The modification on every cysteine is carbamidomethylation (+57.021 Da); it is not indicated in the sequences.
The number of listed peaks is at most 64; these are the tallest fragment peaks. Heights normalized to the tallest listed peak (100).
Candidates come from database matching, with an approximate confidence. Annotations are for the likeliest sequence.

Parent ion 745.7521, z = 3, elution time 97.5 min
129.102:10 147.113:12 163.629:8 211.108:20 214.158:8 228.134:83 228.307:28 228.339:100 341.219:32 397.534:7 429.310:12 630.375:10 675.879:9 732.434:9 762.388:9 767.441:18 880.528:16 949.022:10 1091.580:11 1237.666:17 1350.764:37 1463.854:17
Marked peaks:
y1-H2O: 129.102
y1: 147.113
b2-NH3: 211.108
b2: 228.134
b3: 341.219
y12(2+): 675.879
y13(2+): 732.434
y7: 767.441
y8: 880.528
y11: 1237.666
y12: 1350.764
y13: 1463.854
Sequence: VQLMGSGVILEEVIHAADLLK [0.90]
Molecular formula: C100H171N25O30S | Calculated mass: 2234.2344 Da | Intensity explained: 58% | Bonds covered: 8 of 20 | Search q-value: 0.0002 | Stretches of unproven order: V1-Q2, M4-V8, E11-V13, H15-L20

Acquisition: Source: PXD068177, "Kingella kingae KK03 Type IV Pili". The sample derives from Kingella kingae PYKK081. Recorded for this sample: strain: KK03; genotype: wild type; material: purified type IV pili; medium: chocolate agar. Peptides were generated by digestion with trypsin. Analysis was carried out on Orbitrap Exploris 480.